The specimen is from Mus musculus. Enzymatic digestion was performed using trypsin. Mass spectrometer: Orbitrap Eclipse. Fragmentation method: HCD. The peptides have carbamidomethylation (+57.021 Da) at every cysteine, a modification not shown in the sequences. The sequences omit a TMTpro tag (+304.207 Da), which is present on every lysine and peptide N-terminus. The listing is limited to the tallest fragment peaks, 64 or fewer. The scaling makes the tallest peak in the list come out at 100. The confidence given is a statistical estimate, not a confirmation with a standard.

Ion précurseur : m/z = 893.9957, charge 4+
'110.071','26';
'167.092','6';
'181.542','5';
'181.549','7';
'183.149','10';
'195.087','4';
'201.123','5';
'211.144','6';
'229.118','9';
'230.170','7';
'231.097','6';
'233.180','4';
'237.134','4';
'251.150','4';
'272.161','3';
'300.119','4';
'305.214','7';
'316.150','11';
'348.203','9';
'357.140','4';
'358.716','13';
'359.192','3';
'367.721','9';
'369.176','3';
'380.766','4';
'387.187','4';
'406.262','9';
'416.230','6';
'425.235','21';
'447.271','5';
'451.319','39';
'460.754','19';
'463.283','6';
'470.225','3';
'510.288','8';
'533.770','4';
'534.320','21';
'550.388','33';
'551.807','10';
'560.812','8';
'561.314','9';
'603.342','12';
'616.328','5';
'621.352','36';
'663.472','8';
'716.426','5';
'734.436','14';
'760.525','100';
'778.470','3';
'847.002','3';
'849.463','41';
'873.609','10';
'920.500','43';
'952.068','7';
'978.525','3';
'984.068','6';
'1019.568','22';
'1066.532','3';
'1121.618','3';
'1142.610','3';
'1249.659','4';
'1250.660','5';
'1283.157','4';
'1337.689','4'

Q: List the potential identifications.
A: TGASIDAVTESGLTPLHVASFM(ox)GHLPIVK
P(correct): 99%

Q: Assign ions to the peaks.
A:
| m/z | ion |
|---|---|
| 110.071 | Imm-H |
| 167.092 | GH-CO internal |
| 183.149 | PL-CO internal |
| 195.087 | GH internal |
| 201.123 | SI internal |
| 211.144 | PL internal |
| 229.118 | ID internal |
| 231.097 | TE internal |
| 237.134 | HV internal |
| 251.150 | LH internal |
| 272.161 | ASI internal |
| 305.214 | whole tag |
| 316.150 | SID internal |
| 348.203 | PLH internal |
| 359.192 | SGLT internal |
| 380.766 | y4++ |
| 387.187 | ASID internal |
| 406.262 | b1 |
| 447.271 | PLHV internal |
| 451.319 | y1 |
| 463.283 | b2 |
| 534.320 | b3 |
| 550.388 | y2 |
| 603.342 | b4-H2O |
| 621.352 | b4 |
| 663.472 | y3 |
| 716.426 | b5-H2O |
| 734.436 | b5 |
| 760.525 | y4 |
| 849.463 | b6 |
| 873.609 | y5 |
| 920.500 | b7 |
| 1019.568 | b8 |
| 1249.659 | b10 |
| 1250.660 | b10 iso1 |